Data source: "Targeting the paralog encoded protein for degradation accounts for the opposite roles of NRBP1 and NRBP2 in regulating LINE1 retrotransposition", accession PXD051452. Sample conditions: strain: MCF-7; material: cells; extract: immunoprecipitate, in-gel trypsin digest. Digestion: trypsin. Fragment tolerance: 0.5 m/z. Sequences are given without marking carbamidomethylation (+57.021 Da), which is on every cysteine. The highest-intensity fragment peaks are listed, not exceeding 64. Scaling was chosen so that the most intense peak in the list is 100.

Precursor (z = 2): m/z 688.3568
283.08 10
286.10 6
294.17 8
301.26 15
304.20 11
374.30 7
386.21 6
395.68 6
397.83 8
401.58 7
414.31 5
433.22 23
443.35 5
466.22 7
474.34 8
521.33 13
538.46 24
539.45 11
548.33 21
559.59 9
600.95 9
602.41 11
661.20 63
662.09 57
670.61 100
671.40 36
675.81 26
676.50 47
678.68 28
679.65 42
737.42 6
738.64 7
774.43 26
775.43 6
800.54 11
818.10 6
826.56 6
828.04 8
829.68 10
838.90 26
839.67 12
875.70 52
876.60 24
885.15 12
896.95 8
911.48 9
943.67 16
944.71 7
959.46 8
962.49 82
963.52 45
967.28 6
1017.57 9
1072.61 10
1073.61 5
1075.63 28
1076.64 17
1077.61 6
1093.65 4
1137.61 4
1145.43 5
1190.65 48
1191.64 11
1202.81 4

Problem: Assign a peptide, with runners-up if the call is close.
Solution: GKDISTILDEER [99%]

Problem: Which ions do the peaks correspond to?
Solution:
* 301.26 = b3+
* 304.20 = y2+
* 386.21 = a4+
* 414.31 = b4+
* 433.22 = y3+
* 538.46 = y9++
* 548.33 = y4+
* 602.41 = b6+
* 661.20 = y5+
* 679.65 = parent-H2O++
* 774.43 = y6+
* 775.43 = y6+ M+1
* 800.54 = a8+
* 875.70 = y7+
* 876.60 = y7+ M+1
* 943.67 = b9+
* 944.71 = b9+ M+1
* 962.49 = y8+
* 963.52 = y8+ M+1
* 1072.61 = b10+
* 1073.61 = b10+ M+1
* 1075.63 = y9+
* 1076.64 = y9+ M+1
* 1190.65 = y10+
* 1191.64 = y10+ M+1

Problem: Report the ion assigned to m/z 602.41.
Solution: You are looking at b6+ at m/z 602.41, which corresponds to the first 6 residues (GKDIST), charge 1+.

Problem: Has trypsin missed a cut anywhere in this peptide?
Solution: Cleavage was missed after K2, for a total of 1.

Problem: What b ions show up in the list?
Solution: b3, b4, b6, b9 and b10.